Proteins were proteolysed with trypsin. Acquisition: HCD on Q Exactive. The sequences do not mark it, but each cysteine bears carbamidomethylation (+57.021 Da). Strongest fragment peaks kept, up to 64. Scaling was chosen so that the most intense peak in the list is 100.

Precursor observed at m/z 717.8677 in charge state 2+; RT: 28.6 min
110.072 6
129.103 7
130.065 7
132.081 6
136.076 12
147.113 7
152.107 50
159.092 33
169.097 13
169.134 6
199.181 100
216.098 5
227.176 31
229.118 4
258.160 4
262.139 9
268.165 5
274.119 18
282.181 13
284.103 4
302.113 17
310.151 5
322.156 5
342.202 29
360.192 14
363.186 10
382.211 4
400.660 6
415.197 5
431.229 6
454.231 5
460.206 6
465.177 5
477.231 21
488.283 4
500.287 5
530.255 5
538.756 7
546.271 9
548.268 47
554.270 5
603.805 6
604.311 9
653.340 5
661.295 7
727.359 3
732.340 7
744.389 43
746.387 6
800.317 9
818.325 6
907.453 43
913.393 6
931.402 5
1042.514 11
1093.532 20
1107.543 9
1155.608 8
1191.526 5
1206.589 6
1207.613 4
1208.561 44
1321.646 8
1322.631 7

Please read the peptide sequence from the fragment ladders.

The uncharged mass of the precursor at m/z 717.8677 (2+) is 1433.721 Da.

y-ion series, C-terminus onward, starting at 19.018 (water plus a proton):
y1 147.113: +128.095 = K
y2 262.139: +115.026 = D
y3 363.186: +101.047 = T
y4 477.231: +114.045 = N
y5 548.268: +71.037 = A
y? 744.389: +196.121 = a gap consistent with P + V
y? 907.453: +163.064 = Y
y? 1093.532: +186.079 = W
y? 1208.561: +115.029 = D
y? 1321.646: +113.085 = L/I
The whole peptide (MH+) lies 113.08 above the last y ion, matching L/I

b ions, from the N-terminus, starting at a proton (1.007):
b2 227.176: +226.169 = perhaps L/I + L/I
b3 342.202: +115.026 = D

The steps fix LLDWY<gap 196.121>ANTDK, where a mass stands for residues that they leave open. L is written for L/I.

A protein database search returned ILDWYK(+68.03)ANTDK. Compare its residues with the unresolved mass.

196.121: K(+68.03), 196.121 by calculation
The peptide's calculated mass is 1433.719 Da.

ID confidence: almost certain, 99%
Fragment matches: 129.10 -> y1-H2O, 136.08 -> imm Y, 147.11 -> y1, 159.09 -> imm W, 199.18 -> a2, 216.10 -> int(NT), 227.18 -> b2, 229.12 -> int(LD), 262.14 -> y2, 268.17 -> int(K(+68.03)A), 274.12 -> int(DW-CO), 302.11 -> int(DW), 342.20 -> b3, 360.19 -> int(YK(+68.03)), 363.19 -> y3, 382.21 -> int(K(+68.03)AN), 415.20 -> int(LDW), 431.23 -> int(YK(+68.03)A), 454.23 -> y7 2+, 460.21 -> y4-NH3, 465.18 -> int(DWY), 477.23 -> y4, 530.26 -> y5-H2O, 538.76 -> y8-NH3 2+, 546.27 -> int(WYK(+68.03)), 548.27 -> y5, 661.30 -> int(DWYK(+68.03)), 727.36 -> y6-NH3, 744.39 -> y6, 907.45 -> y7, 1093.53 -> y8, 1191.53 -> y9-NH3, 1208.56 -> y9, 1321.65 -> y10